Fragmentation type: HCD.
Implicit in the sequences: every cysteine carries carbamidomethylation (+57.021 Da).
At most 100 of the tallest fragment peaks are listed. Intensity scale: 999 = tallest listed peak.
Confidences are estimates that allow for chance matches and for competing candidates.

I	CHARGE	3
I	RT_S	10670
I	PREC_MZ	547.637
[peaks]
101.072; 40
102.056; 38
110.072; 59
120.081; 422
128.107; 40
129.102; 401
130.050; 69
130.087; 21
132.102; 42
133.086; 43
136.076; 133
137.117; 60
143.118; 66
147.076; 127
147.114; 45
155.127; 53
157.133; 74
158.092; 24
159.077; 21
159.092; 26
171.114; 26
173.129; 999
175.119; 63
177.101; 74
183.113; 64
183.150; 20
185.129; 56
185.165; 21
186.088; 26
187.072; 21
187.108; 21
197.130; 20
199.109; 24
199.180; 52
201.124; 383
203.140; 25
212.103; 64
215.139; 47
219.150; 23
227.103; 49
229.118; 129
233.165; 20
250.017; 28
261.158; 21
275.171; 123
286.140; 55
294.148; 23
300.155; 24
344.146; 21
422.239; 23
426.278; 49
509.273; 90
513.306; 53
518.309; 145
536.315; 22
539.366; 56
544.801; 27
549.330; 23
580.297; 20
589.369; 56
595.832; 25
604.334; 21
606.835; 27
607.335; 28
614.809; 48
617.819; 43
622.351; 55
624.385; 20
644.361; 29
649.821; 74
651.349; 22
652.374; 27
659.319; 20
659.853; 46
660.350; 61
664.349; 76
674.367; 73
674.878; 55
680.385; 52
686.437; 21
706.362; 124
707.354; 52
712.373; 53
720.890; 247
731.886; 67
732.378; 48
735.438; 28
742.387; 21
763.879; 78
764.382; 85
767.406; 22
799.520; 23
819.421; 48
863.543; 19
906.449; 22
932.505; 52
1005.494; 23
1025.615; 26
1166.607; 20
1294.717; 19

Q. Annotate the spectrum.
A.
173.129  a2
120.081  Imm-F
201.124  b2
720.890  y12(2+)
229.118  internal LD
147.076  y1
275.171  y2
509.273  y4
664.349  y11(2+)
130.050  y1-17
183.113  b2-18
622.351  y5
712.373  y12-17(2+)
101.072  Imm-Q
607.335  y10(2+)+i
735.438  y6
606.835  y10(2+)
422.239  y3
906.449  b8
344.146  internal LDD
863.543  y7

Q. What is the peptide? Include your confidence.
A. SILDDSFKLLSFKQ (0.99)

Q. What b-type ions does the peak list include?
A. b2 and b8.

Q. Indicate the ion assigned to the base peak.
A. The peak at m/z 173.129 belongs to a2, i.e. the first 2 residues (SI), charge 1+, minus CO.

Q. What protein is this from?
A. Hephaestin (HEPH, Q9BQS7), residues 1145 to 1158.

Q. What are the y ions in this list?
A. y1, y2, y3, y4, y5, y6, y7, y10, y11 and y12.